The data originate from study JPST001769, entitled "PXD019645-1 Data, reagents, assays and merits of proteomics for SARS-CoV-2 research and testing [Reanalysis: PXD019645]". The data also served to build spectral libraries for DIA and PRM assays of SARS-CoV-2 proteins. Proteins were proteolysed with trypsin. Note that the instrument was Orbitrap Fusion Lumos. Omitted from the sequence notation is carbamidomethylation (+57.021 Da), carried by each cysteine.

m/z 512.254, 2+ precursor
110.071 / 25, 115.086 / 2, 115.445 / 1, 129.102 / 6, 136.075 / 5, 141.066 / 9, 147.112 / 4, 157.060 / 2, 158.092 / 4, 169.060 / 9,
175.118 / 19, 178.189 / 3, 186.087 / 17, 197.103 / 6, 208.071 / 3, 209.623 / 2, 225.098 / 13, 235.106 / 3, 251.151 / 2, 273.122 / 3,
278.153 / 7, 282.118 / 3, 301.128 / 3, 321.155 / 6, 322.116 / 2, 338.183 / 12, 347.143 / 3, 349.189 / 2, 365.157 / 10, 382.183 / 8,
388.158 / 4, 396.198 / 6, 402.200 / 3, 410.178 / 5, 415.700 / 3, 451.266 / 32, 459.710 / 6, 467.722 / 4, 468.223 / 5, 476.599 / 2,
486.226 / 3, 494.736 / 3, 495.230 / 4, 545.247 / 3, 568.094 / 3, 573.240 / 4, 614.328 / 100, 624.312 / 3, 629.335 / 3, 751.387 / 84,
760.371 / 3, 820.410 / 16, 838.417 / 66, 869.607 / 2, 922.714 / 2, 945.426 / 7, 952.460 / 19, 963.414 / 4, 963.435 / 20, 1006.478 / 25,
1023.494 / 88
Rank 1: ANSHYLYR - 99%
Modifications: none
Molecular formula: C46H66N14O13
Bond coverage: 7 of 7
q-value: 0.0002
Neutral mass: 1022.493 Da
Order not fixed by the main ion series: none
Assignments: 110.071 imm H | 136.075 imm Y | 158.092 a2 | 169.060 b2-NH3 | 175.118 y1 | 186.087 b2 | 197.103 internal-SH-CO | 225.098 internal-SH | 273.122 b3 | 301.128 internal-HY | 321.155 y2-NH3 | 338.183 y2 | 382.183 a4 | 388.158 internal-SHY | 410.178 b4 | 451.266 y3 | 468.223 y7-NH3++ | 545.247 a5 | 573.240 b5 | 614.328 y4 | 751.387 y5 | 820.410 y6-H2O | 838.417 y6 | 952.460 y7 | 1023.494 precursor